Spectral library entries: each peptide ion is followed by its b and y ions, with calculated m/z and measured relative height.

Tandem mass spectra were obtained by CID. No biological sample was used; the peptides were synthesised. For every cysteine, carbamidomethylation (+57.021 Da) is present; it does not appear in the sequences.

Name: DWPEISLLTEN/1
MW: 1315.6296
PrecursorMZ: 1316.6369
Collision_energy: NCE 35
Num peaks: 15
399.166 1 b3
476.235 1 y4
528.209 2 b4
589.319 4 y5
641.293 8 b5
676.351 9 y6
728.325 6 b6
789.435 4 y7
841.409 20 b7
918.478 3 y8
954.493 100 b8
1015.531 57 y9
1055.541 53 b9
1184.583 65 b10
1201.610 3 y10

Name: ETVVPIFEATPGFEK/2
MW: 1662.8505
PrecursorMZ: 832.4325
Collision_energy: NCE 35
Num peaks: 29
276.155 1 y2
330.166 6 b3
423.224 1 y3
429.234 13 b4
480.245 1 y4
513.251 1 y9++
526.287 1 b5
577.298 14 y5
618.319 23 y11++
639.371 1 b6
667.853 6 y12++
678.346 8 y6
717.387 1 y13++
749.383 4 y7
767.911 1 y14++
786.440 2 b7
878.425 6 y8
915.482 1 b8
986.519 3 b9
1025.494 8 y9
1087.567 7 b10
1138.578 1 y10
1184.620 1 b11
1235.631 100 y11
1241.641 1 b12
1334.699 5 y12
1388.710 1 b13
1433.767 1 y13
1517.752 1 b14

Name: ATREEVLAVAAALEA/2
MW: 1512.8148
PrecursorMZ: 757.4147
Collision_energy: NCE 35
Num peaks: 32
219.098 1 y2
329.193 1 b3
332.182 5 y3
400.219 1 b7++
403.219 4 y4
458.236 1 b4
474.256 4 y5
485.272 3 b9++
520.790 8 b10++
545.293 17 y6
556.309 24 b11++
587.278 2 b5
591.828 100 b12++
644.361 10 y7
648.370 40 b13++
671.372 1 y13++
686.347 12 b6
712.891 62 b14++
715.398 5 y8
799.431 11 b7
828.483 3 y9
870.468 15 b8
927.551 1 y10
969.536 55 b9
1040.573 19 b10
1056.594 1 y11
1111.611 18 b11
1182.648 20 b12
1185.636 1 y12
1295.732 11 b13
1341.737 1 y13
1424.774 1 b14

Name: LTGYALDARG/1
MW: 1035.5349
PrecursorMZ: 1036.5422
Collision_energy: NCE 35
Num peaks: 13
303.178 100 y3
418.204 13 y4
435.224 2 b4
506.261 11 b5
531.289 4 y5
602.326 9 y6
619.345 8 b6
734.372 8 b7
765.389 11 y7
805.409 18 b8
822.410 29 y8
923.458 6 y9
961.510 87 b9

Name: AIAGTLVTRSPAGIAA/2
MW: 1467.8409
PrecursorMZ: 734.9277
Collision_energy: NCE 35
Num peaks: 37
256.166 1 b3
274.176 1 y3
313.187 1 b4
331.198 1 y4
402.235 1 y5
414.235 1 b5
442.272 1 b9++
485.788 1 b10++
499.287 12 y6
527.319 5 b6
528.314 1 y11++
534.314 1 b11++
569.833 1 b12++
578.838 1 y12++
586.320 14 y7
598.343 31 b13++
607.349 2 y13++
626.387 5 b7
642.867 3 y14++
654.885 100 b14++
690.404 28 b15++
699.409 1 y15++
727.435 1 b8
742.421 7 y8
843.468 16 y9
883.536 21 b9
942.537 12 y10
970.568 20 b10
1055.621 3 y11
1067.621 1 b11
1138.658 6 b12
1156.668 1 y12
1195.679 7 b13
1213.690 1 y13
1284.727 1 y14
1308.763 1 b14
1397.811 1 y15

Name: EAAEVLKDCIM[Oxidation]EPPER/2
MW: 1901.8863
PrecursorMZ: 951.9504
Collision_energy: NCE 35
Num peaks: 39
272.124 1 b3
304.162 1 y2
401.167 8 b4
401.214 8 y3
498.267 100 y4
500.235 8 b5
524.234 1 y8++
565.282 1 b10++
581.747 1 y9++
613.319 11 b6
627.310 12 y5
638.799 1 b11++
645.794 7 y10++
702.336 9 y11++
703.321 1 b12++
741.414 3 b7
751.847 17 b13++
751.871 17 y12++
774.345 16 y6
800.373 1 b14++
816.392 6 y13++
851.911 12 y14++
856.441 21 b8
864.895 1 b15++
887.429 31 y7
1016.472 3 b9
1047.460 37 y8
1129.556 8 b10
1162.487 79 y9
1276.591 6 b11
1290.582 49 y10
1403.666 33 y11
1405.634 53 b12
1502.687 8 b13
1502.734 8 y12
1599.739 1 b14
1631.777 1 y13
1702.814 1 y14
1728.782 8 b15

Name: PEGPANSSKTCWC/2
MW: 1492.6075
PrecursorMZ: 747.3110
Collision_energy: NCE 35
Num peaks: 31
227.103 15 b2
284.124 26 b3
365.128 61 y2
381.177 4 b4
421.170 1 y6++
452.214 28 b5
464.686 1 y7++
485.235 3 b10++
525.158 25 y3
557.226 3 y9++
565.251 5 b11++
566.257 48 b6
605.753 14 y10++
626.206 49 y4
634.263 93 y11++
653.289 14 b7
658.290 46 b12++
698.785 14 y12++
740.321 7 b8
754.301 19 y5
841.333 72 y6
868.416 62 b9
928.365 100 y7
969.464 23 b10
1042.408 66 y8
1113.445 17 y9
1129.494 66 b11
1210.498 41 y10
1267.519 84 y11
1315.574 38 b12
1396.562 4 y12

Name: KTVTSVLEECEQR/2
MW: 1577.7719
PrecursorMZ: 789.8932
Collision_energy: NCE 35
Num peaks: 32
230.150 4 b2
303.178 21 y2
329.218 4 b3
365.229 5 b7++
429.750 8 b8++
430.266 7 b4
432.220 6 y3
482.214 8 y7++
494.271 2 b9++
517.298 10 b5
531.748 19 y8++
574.287 6 b10++
575.264 9 y9++
592.251 25 y4
616.366 21 b6
638.808 3 b11++
675.322 15 y11++
702.837 7 b12++
721.293 44 y5
729.451 30 b7
850.336 51 y6
858.493 17 b8
963.420 100 y7
987.536 12 b9
1062.488 36 y8
1147.566 6 b10
1149.521 36 y9
1250.568 36 y10
1276.609 12 b11
1349.637 24 y11
1404.667 4 b12
1450.684 20 y12

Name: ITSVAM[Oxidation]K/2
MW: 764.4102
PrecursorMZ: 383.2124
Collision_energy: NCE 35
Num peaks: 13
147.113 2 y1
215.139 37 b2
276.147 1 y5++
294.148 1 y2
302.171 1 b3
326.670 2 y6++
365.185 87 y3
401.239 2 b4
464.254 5 y4
472.277 1 b5
551.286 100 y5
619.312 2 b6
652.333 24 y6

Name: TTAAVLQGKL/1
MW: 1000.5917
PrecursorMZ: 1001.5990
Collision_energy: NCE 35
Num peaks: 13
317.218 4 y3
345.177 7 b4
444.245 17 b5
445.277 35 y4
557.329 33 b6
558.361 41 y5
657.429 17 y6
685.388 23 b7
728.466 15 y7
742.409 26 b8
799.504 25 y8
870.504 100 b9
900.551 1 y9

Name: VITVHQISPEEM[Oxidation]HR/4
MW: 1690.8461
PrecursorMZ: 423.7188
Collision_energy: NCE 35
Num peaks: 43
153.743 1 y3+++
175.119 1 y1
196.757 1 y4+++
213.160 5 b2
230.110 1 y3++
239.771 1 y5+++
272.122 1 y6+++
275.671 1 b5++
294.632 1 y4++
301.133 1 y7+++
312.178 1 y2
314.207 1 b3
359.153 1 y5++
381.513 1 y9+++
396.242 1 b7++
407.679 3 y6++
413.276 1 b4
427.200 2 y10+++
439.758 1 b8++
451.195 1 y7++
459.213 1 y3
460.223 3 y11+++
488.285 2 b9++
493.905 100 y12+++
507.737 1 y8++
531.600 13 y13+++
550.335 1 b5
552.806 1 b10++
571.767 1 y9++
588.256 1 y4
617.327 1 b11++
640.296 2 y10++
678.393 1 b6
689.830 1 y11++
690.845 1 b12++
717.298 1 y5
740.354 1 y12++
759.375 1 b13++
791.477 1 b7
814.351 1 y6
878.509 1 b8
901.383 1 y7
1014.467 1 y8

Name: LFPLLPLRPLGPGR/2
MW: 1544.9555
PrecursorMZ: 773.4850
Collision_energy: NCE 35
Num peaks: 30
261.160 3 b2
329.193 6 y3
358.213 7 b3
376.730 1 y7++
386.215 6 y4
433.272 5 y8++
471.297 8 b4
481.798 8 y9++
499.299 2 y5
524.339 1 b9++
538.340 20 y10++
584.381 8 b5
594.882 2 y11++
596.352 29 y6
609.392 14 b11++
643.409 100 y12++
681.433 2 b6
686.429 1 b13++
716.943 21 y13++
752.453 16 y7
794.517 1 b7
950.619 18 b8
962.589 23 y9
1047.671 1 b9
1075.673 4 y10
1160.755 8 b10
1188.758 2 y11
1217.777 5 b11
1285.810 6 y12
1371.851 8 b13